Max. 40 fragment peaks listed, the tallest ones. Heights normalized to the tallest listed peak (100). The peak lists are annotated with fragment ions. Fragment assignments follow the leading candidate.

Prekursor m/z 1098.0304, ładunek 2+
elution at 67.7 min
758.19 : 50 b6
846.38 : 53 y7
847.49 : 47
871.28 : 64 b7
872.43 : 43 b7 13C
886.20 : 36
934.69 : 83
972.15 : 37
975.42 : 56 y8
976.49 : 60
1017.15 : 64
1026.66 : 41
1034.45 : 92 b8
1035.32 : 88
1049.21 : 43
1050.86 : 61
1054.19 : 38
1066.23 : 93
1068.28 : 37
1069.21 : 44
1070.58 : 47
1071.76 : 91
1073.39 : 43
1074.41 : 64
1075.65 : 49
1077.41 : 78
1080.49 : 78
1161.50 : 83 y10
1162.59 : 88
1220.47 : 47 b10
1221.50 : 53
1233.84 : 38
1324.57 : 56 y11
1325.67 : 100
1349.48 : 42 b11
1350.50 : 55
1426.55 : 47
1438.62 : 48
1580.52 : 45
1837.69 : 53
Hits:
* [+229.1629]-EGGGNNLYGEEMVQALER (90%)
Elemental formula: C89[13C]4H148N25[15N]O33S; Monoisotopic mass: 2194.0527 Da; Error: -3.0 ppm; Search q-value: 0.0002; Neutral mass: 2194.046 Da; Order not fixed by the main ion series: E1-N6, G9-E10, M12-R18

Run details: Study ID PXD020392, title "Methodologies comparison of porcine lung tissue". Species sampled: Sus scrofa domesticus. Recorded for this sample: material: lung tissue; tmt mix: control and hydrogen sulfide inhalation lung samples; fraction: fraction 4. Enzymatic digestion was performed using trypsin. Instrument and fragmentation method: Orbitrap Fusion Lumos, CID. Fragment m/z values are accurate only to about 0.5.